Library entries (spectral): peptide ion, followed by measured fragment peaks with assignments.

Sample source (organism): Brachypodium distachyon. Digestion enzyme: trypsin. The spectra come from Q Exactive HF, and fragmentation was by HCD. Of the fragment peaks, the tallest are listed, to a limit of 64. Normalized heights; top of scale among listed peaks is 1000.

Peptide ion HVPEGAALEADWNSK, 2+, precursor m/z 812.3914
```
110.07 / 249 (Imm-H)
129.10 / 45 (y1-H2O+)
130.09 / 19 (y1-NH3+)
136.08 / 18
138.07 / 52
147.11 / 38 (y1+)
154.18 / 12
154.29 / 14
159.09 / 17 (Imm-W)
164.12 / 109
166.06 / 13
175.12 / 20
192.11 / 36
199.11 / 21 (PE-CO internal)
209.14 / 1000 (a2+)
216.14 / 11 (y2-H2O+)
220.11 / 12
227.10 / 39 (PE internal)
234.14 / 59 (y2+)
237.11 / 14
237.13 / 810 (b2+)
244.17 / 13
284.12 / 26 (PEG internal)
302.64 / 55
327.17 / 11
348.19 / 14 (y3+)
355.16 / 24 (PEGA internal)
426.20 / 25 (PEGAA internal)
511.29 / 15
534.27 / 53 (y4+)
535.26 / 31
539.28 / 19 (PEGAAL internal)
649.29 / 27 (y5+)
650.29 / 16
668.32 / 27
694.33 / 13 (y13++)
694.84 / 11
719.07 / 13
720.33 / 30 (y6+)
739.36 / 18
849.37 / 29 (y7+)
854.39 / 71
962.46 / 16 (y8+)
1033.49 / 14 (y9+)
1034.50 / 18 (y9+ isotope)
1040.46 / 18
1090.52 / 18 (b11+)
1155.50 / 26
1161.56 / 26 (y11+)
1162.53 / 25
1241.53 / 10
1369.63 / 16 (y13-H2O+)
1370.62 / 28 (y13-NH3+)
1387.65 / 261 (y13+)
1389.04 / 12
```
ID confidence: confident, 99%

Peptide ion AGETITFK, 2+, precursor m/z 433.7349
```
110.07 / 150
120.08 / 1000 (Imm-F)
129.07 / 323 (b2+)
129.10 / 315 (y1-H2O+)
130.09 / 150 (y1-NH3+)
131.08 / 45
136.08 / 357
141.07 / 55
141.10 / 56
143.08 / 92
143.12 / 177
147.11 / 323 (y1+)
155.08 / 45
156.08 / 84
157.13 / 62
158.09 / 44
159.08 / 56
171.11 / 103
173.13 / 42
175.12 / 248
177.10 / 95
183.15 / 45
185.09 / 38
185.13 / 45
185.16 / 53
187.07 / 92
187.14 / 44
191.09 / 61
199.18 / 59
201.12 / 36
204.13 / 68
205.10 / 110
215.02 / 63
215.04 / 287
215.14 / 39
221.13 / 60
226.16 / 60
244.17 / 199
254.15 / 42
262.12 / 54
262.15 / 57
276.17 / 54
294.18 / 127 (y2+)
302.65 / 136
315.20 / 47
320.16 / 45
367.20 / 36
395.23 / 208 (y3+)
499.30 / 62
500.30 / 65
508.31 / 65 (y4+)
581.31 / 38
609.36 / 134 (y5+)
641.31 / 89
649.33 / 72
663.34 / 96
694.39 / 61
700.40 / 58
720.37 / 135
738.40 / 74
740.37 / 52
765.42 / 43
766.44 / 39
795.43 / 142 (y7+)
```
ID confidence: confident, 99%

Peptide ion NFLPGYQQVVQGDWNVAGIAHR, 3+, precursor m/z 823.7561
```
120.08 / 448 (Imm-F)
129.10 / 481
130.07 / 158
130.09 / 78
136.08 / 336 (Imm-Y)
143.12 / 276
147.11 / 192
159.09 / 182 (Imm-W)
175.09 / 80
175.12 / 264 (y1+)
183.15 / 94 (LP-CO internal)
201.12 / 75
205.10 / 88
211.14 / 94 (LP internal)
214.84 / 151
214.87 / 237
215.14 / 78
217.10 / 145
227.10 / 141
228.14 / 103 (QV internal)
234.12 / 1000 (a2+)
244.17 / 71
245.09 / 140 (b2-NH3+)
254.15 / 77
262.12 / 813 (b2+)
275.21 / 75
299.14 / 90
302.64 / 169
312.18 / 73 (y2+)
316.17 / 270
318.15 / 94 (PGY internal)
341.22 / 189 (VAGI internal)
357.19 / 189 (b3-H2O+)
358.18 / 139 (b3-NH3+)
375.20 / 691 (b3+)
383.22 / 287 (y3+)
407.23 / 71
446.20 / 220 (PGYQ internal)
553.32 / 328 (y5+)
554.32 / 73
574.26 / 184 (PGYQQ internal)
624.36 / 394 (y6+)
673.33 / 255 (PGYQQV internal)
690.43 / 75
723.42 / 110 (y7+)
772.40 / 155
788.42 / 110
825.45 / 72
837.46 / 116 (y8+)
900.46 / 131
906.45 / 92
1023.55 / 224 (y9+)
1039.50 / 108 (y19-NH3++)
1048.03 / 282 (y19++)
1057.55 / 93
1058.55 / 125
1060.59 / 82
1072.50 / 97
1138.54 / 205
1195.60 / 251 (y11+)
1307.61 / 66
1323.65 / 229 (y12+)
1422.73 / 223 (y13+)
1521.76 / 84
```
ID confidence: confident, 99%

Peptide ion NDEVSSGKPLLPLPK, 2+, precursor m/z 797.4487
```
110.07 / 75
120.08 / 46
127.09 / 37
129.10 / 444 (y1-H2O+)
130.09 / 57 (y1-NH3+)
136.08 / 133
147.11 / 160 (y1+)
155.08 / 54
159.09 / 41
173.13 / 45
175.12 / 142
183.15 / 52 (PL-CO internal)
186.12 / 56 (GK internal)
201.12 / 72 (EV-CO internal)
202.08 / 90 (a2+)
211.14 / 55 (PL internal)
215.28 / 203
226.16 / 179 (y2-H2O+)
228.13 / 54
229.12 / 38 (EV internal)
230.08 / 456 (b2+)
244.17 / 1000 (y2+)
245.08 / 35 (DE internal)
249.10 / 56
249.16 / 122
267.11 / 72
277.15 / 89
302.64 / 75
324.23 / 48 (PLL internal)
334.18 / 89
342.09 / 36 (b3-NH3+)
357.25 / 43 (y3+)
359.12 / 605 (b3+)
360.19 / 33 (SSGK internal)
454.30 / 309 (y4+)
458.19 / 113 (b4+)
509.34 / 38
534.37 / 43 (PLLPL internal)
567.38 / 41 (y5+)
570.32 / 35
596.37 / 54
683.41 / 120
697.39 / 41
719.48 / 39
766.85 / 39
777.53 / 235 (y7+)
788.93 / 35 (precursor-NH3++)
893.54 / 73
962.64 / 98 (y9+)
991.46 / 34
1022.46 / 37
1049.68 / 83 (y10+)
1050.67 / 57
1136.70 / 268 (y11+)
1138.70 / 49
1140.58 / 73 (b11+)
1163.51 / 111
1209.60 / 42
1235.76 / 59 (y12+)
1319.59 / 48
1322.73 / 33 (a13+)
1350.73 / 97 (b13+)
1351.71 / 45
1352.75 / 35
```
ID confidence: confident, 99%

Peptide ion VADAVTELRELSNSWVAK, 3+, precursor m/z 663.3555
```
112.08 / 113
115.09 / 73
118.07 / 277
120.08 / 630
129.10 / 410 (y1-H2O+)
130.07 / 163
130.09 / 202 (y1-NH3+)
136.08 / 96
143.12 / 1000 (a2+)
147.11 / 400 (y1+)
159.09 / 550 (Imm-W)
169.13 / 139
171.11 / 660 (b2+)
175.12 / 54
187.07 / 159 (AD internal)
197.13 / 60
199.18 / 258
200.14 / 90 (y2-H2O+)
213.09 / 132
218.15 / 518 (y2+)
219.15 / 399
227.18 / 94
246.13 / 63
247.14 / 108
258.11 / 165 (ADA internal)
274.12 / 200 (SW internal)
277.12 / 67
286.14 / 503 (b3+)
302.65 / 232
303.17 / 83
317.22 / 230 (y3+)
326.17 / 54
329.18 / 100 (a4+)
331.16 / 246
357.18 / 194 (b4+)
373.19 / 156 (SWV internal)
424.18 / 55
478.23 / 249
503.30 / 51 (y4+)
549.27 / 103
593.35 / 167
651.86 / 61 (y11++)
656.40 / 226
660.33 / 152
694.37 / 66
731.47 / 90
766.91 / 187 (y13++)
767.40 / 219 (y13++ isotope)
816.44 / 156 (y14++)
840.56 / 105
851.96 / 171 (y15++)
860.50 / 79
909.47 / 408 (y16++)
944.99 / 280 (y17++)
946.48 / 76
973.58 / 65
1033.53 / 51 (y9+)
1078.43 / 125
1088.61 / 53
1099.62 / 131
1315.65 / 112
1386.69 / 68
1601.77 / 55
1671.82 / 63
```
ID confidence: confident, 99%